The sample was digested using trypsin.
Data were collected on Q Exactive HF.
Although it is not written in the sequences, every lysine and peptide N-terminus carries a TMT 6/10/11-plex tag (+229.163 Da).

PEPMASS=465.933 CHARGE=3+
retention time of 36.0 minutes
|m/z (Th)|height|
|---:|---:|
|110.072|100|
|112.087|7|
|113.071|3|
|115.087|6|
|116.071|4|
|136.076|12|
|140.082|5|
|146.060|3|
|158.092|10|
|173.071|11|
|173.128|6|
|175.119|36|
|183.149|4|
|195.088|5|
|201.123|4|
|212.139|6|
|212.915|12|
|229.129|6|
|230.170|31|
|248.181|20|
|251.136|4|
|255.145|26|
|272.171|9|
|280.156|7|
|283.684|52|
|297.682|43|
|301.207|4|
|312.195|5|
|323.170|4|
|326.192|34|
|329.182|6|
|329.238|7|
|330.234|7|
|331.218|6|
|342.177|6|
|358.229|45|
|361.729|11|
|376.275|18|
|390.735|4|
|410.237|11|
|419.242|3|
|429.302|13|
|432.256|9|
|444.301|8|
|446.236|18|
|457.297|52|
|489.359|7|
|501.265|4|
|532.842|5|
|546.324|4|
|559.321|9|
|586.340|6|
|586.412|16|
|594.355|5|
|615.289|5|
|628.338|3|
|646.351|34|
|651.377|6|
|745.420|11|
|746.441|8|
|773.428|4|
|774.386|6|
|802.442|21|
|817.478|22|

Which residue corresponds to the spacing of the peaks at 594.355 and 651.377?
Gap: 57.022 | Match: glycine (G) | Residue mass: 57.021

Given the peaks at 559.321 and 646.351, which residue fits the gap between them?
A residue mass of 87.032, that of serine (S), matches the observed gap of 87.030.

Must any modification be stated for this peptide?
No, there is none to report.

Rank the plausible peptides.
1) QVHGVSLSSPR | 99%

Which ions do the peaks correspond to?
immonium H 110.072; immonium R-NH3 112.087; y1-NH3 158.092; int SL-CO 173.128; y1 175.119; int HG 195.088; int SL 201.123; cleaved tag 230.170; y2-NH3 255.145; y2 272.171; b3^2+ 297.682; b4^2+ 326.192; a1 330.234; y3-NH3 342.177; b1 358.229; b6-H2O^2+ 410.237; b6^2+ 419.242; a2 429.302; y4 446.236; b2 457.297; y5 559.321; b3 594.355; y6-H2O 628.338; y6 646.351; b4 651.377; y7 745.420; y8 802.442

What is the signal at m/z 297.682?
The identity of the m/z 297.682 peak is b3^2+: the first 3 residues (QVH), charge 2+.